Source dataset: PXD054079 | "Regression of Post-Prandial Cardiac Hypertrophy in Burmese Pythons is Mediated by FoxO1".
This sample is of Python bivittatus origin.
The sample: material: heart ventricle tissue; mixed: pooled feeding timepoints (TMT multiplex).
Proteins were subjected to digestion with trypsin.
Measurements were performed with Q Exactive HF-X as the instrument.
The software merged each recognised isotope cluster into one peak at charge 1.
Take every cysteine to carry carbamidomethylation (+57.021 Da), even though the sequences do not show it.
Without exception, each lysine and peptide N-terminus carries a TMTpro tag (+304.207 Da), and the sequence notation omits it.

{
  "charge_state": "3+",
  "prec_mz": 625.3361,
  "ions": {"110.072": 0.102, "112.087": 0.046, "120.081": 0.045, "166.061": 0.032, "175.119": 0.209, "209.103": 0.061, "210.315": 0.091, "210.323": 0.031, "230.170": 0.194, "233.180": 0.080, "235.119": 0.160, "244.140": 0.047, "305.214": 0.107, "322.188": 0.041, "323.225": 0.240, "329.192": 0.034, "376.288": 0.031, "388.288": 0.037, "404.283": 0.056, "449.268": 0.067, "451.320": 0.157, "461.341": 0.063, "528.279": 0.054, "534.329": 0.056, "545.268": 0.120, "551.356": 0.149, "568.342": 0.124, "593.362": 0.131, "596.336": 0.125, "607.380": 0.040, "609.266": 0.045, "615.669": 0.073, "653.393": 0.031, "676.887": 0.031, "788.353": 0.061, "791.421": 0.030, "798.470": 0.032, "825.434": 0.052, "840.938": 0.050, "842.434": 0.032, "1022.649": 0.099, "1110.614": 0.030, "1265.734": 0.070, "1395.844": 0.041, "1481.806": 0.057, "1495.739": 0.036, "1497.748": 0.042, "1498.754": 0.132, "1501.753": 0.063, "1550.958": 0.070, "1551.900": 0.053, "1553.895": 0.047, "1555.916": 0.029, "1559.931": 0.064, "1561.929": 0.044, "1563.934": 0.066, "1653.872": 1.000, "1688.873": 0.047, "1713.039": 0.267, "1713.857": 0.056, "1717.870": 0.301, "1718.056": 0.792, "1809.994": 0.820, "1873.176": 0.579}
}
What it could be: {"VKADQDSEAM(+15.99)R": "90%"}
Mods: oxidation on M10 | Precursor error: +0.2 ppm | Explained intensity: 12% | Protein's organism: Python bivittatus | Neutral mass: 1872.986 Da
Interpreted peaks:
| m/z | ion |
|---|---|
| 175.119 | y1 |
| 609.266 | y5 |
| 404.283 | b1 |
| 1022.649 | b4 |
| 1265.734 | b6 |
| 676.887 | b7^2 |
| 1481.806 | b8 |
| 329.192 | y3-CH4SO |
| 545.268 | y5-CH4SO |
| 788.353 | y7-CH4SO |
| 376.288 | a1 |
| 112.087 | imm R-NH3 |
| 305.214 | whole tag |